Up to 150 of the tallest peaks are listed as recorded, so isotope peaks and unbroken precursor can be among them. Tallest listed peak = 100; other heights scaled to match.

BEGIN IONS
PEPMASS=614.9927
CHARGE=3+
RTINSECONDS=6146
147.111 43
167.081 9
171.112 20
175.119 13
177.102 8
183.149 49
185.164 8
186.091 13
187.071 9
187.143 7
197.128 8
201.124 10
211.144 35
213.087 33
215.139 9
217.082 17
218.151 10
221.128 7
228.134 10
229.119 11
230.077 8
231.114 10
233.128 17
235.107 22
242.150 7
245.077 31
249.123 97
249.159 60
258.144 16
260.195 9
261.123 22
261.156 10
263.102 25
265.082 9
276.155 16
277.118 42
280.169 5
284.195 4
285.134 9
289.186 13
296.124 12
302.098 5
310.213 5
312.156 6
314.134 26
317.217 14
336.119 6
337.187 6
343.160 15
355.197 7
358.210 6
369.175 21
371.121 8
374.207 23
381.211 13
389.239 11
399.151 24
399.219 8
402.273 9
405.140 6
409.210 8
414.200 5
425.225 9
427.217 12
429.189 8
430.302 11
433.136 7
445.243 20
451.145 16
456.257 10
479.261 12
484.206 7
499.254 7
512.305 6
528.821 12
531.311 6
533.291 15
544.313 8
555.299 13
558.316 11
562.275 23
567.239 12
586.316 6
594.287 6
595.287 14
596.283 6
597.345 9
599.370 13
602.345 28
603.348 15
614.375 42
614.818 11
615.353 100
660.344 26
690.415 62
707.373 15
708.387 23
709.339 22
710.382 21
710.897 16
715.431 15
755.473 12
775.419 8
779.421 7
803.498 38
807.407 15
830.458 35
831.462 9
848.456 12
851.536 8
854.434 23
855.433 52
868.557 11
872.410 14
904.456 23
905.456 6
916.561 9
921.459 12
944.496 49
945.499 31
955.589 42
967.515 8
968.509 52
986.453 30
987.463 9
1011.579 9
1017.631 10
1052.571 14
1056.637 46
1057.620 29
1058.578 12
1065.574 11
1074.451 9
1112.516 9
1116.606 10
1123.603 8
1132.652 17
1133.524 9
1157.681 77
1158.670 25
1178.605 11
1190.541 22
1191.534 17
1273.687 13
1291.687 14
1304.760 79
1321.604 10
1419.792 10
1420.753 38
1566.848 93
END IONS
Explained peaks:
147.111 y1
249.123 a2
258.144 y2-H2O
276.155 y2
277.118 b2
389.239 y3
528.821 y9²⁺
599.370 y5
710.382 y12²⁺
755.473 y6
775.419 y13-NH3²⁺
848.456 y14²⁺
851.536 y7-NH3
868.557 y7
955.589 y8
1056.637 y9
1157.681 y10
1304.760 y11
1419.792 y12
1566.848 y13
Sequences that fit:
1. FEFDFTTSLRPILEK (0.99)
Chemical formula: C87H131N19O25; Share of listed intensity explained: 24%; Protein: Serpin domain-containing protein (g.31304, A0A1B6FDQ0); Protein positions: 133-147; Observed mass: 1841.956 Da; Order taken from the database: P11-I12
Probably co-isolated: RLDAFGFNPIVIDGHDVEELAK, charge 4, m/z 614.57; its peaks: y2 218.151, b4 456.257, b6 660.344, b7 807.407, b8 921.459, y10 1112.516

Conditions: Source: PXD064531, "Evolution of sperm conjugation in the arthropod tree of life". Experimental condition: organism: Cuerna striata; material: spermatostyles (pooled from several males); extract: SDS-PAGE gel slice, in-gel tryptic digest; fraction: gel slice 2. The peptides result from digestion with trypsin. MS used: Orbitrap Fusion Lumos.